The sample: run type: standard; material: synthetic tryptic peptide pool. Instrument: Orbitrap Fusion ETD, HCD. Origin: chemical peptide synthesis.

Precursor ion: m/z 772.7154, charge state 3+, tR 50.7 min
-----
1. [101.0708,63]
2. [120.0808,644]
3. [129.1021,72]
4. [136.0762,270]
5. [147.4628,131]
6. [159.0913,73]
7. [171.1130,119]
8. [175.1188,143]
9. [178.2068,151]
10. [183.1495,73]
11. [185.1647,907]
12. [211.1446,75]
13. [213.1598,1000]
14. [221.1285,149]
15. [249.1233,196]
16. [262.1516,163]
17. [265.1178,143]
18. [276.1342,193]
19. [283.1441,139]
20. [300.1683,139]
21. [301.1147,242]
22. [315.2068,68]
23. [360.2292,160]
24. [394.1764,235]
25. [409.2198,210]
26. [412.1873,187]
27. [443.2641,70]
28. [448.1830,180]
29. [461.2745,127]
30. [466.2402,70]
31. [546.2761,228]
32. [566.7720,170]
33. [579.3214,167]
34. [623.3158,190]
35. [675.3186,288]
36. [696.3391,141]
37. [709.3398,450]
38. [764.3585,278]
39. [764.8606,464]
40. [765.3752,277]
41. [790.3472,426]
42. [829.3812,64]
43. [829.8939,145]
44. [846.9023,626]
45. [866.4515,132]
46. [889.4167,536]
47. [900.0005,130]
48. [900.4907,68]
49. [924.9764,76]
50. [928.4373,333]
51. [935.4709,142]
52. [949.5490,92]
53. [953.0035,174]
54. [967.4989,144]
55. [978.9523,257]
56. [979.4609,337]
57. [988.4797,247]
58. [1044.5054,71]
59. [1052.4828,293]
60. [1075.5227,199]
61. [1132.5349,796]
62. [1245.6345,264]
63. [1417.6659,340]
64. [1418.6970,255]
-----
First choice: VLFTYFQGDIGSVVDEHFSR [very strong]
Elemental formula: C107H154N26O32; Calculated mass: 2315.1222 Da; Precursor error: +0.9 ppm; Matched intensity: 82%; Bonds covered: 16 of 19; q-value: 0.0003; Neutral mass: 2315.124 Da; Cleavage: one end was not made by the enzyme; Order taken from the database: V1-L2, F6-Q7, G8-D9
Interpreted peaks:
-----
1. [101.0708,63] imm. Q
2. [120.0808,644] imm. F
3. [129.1021,72] n/a
4. [136.0762,270] imm. Y
5. [147.4628,131] n/a
6. [159.0913,73] n/a
7. [171.1130,119] int IG
8. [175.1188,143] y1
9. [178.2068,151] n/a
10. [183.1495,73] n/a
11. [185.1647,907] a2
12. [211.1446,75] n/a
13. [213.1598,1000] b2
14. [221.1285,149] int FT-28
15. [249.1233,196] int FT
16. [262.1516,163] y2
17. [265.1178,143] int TY
18. [276.1342,193] int FQ
19. [283.1441,139] n/a
20. [300.1683,139] n/a
21. [301.1147,242] int QGD
22. [315.2068,68] n/a
23. [360.2292,160] b3
24. [394.1764,235] int FTY-18
25. [409.2198,210] y3
26. [412.1873,187] int FTY
27. [443.2641,70] b4-18
28. [448.1830,180] int FQGD
29. [461.2745,127] b4
30. [466.2402,70] n/a
31. [546.2761,228] y4
32. [566.7720,170] y10^2+
33. [579.3214,167] n/a
34. [623.3158,190] y11^2+
35. [675.3186,288] y5
36. [696.3391,141] n/a
37. [709.3398,450] y13^2+
38. [764.3585,278] y14-18^2+
39. [764.8606,464] y14-17^2+
40. [765.3752,277] y14-17^2+ M+1
41. [790.3472,426] y6
42. [829.3812,64] n/a
43. [829.8939,145] n/a
44. [846.9023,626] y15^2+
45. [866.4515,132] n/a
46. [889.4167,536] y7
47. [900.0005,130] n/a
48. [900.4907,68] n/a
49. [924.9764,76] n/a
50. [928.4373,333] y16^2+
51. [935.4709,142] n/a
52. [949.5490,92] n/a
53. [953.0035,174] n/a
54. [967.4989,144] n/a
55. [978.9523,257] y17^2+
56. [979.4609,337] y17^2+ M+1
57. [988.4797,247] y8
58. [1044.5054,71] n/a
59. [1052.4828,293] y18^2+
60. [1075.5227,199] y9
61. [1132.5349,796] y10
62. [1245.6345,264] y11
63. [1417.6659,340] y13
64. [1418.6970,255] n/a
-----